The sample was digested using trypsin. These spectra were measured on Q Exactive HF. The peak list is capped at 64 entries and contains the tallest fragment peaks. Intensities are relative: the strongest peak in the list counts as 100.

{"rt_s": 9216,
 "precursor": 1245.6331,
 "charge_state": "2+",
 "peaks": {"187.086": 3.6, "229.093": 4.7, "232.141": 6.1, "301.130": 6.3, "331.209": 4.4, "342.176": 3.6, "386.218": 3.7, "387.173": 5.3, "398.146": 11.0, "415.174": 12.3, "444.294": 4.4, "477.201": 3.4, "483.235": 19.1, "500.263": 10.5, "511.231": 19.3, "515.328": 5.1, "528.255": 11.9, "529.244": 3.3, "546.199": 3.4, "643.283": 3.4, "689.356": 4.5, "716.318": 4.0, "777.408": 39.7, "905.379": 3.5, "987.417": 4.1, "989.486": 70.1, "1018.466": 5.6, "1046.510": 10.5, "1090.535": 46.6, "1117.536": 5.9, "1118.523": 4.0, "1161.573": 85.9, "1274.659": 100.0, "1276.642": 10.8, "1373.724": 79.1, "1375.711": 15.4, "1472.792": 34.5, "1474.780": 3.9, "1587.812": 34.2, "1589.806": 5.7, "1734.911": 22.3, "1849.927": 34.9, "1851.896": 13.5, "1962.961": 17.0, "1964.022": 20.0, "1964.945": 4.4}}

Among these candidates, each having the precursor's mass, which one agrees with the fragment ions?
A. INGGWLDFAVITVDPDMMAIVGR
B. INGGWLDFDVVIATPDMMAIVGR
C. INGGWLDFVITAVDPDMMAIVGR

B - INGGWLDFDVVIATPDMMAIVGR. Matched fragment ions of the b and y series: 11 for A, 18 for B and 11 for C.

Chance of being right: 0.99
Marked peaks: 229.093 -> int. NGG, 232.141 -> y(2)+, 301.130 -> int. GGW, 331.209 -> y(3)+, 342.176 -> b(4)+, 415.174 -> int. NGGW, 444.294 -> y(4)+, 500.263 -> a(5)+, 511.231 -> b(5)-NH3+, 515.328 -> y(5)+, 528.255 -> b(5)+, 777.408 -> y(7)+, 989.486 -> y(9)+, 1018.466 -> b(9)+, 1090.535 -> y(10)+, 1117.536 -> b(10)+, 1161.573 -> y(11)+, 1274.659 -> y(12)+, 1373.724 -> y(13)+, 1472.792 -> y(14)+, 1587.812 -> y(15)+, 1734.911 -> y(16)+, 1849.927 -> y(17)+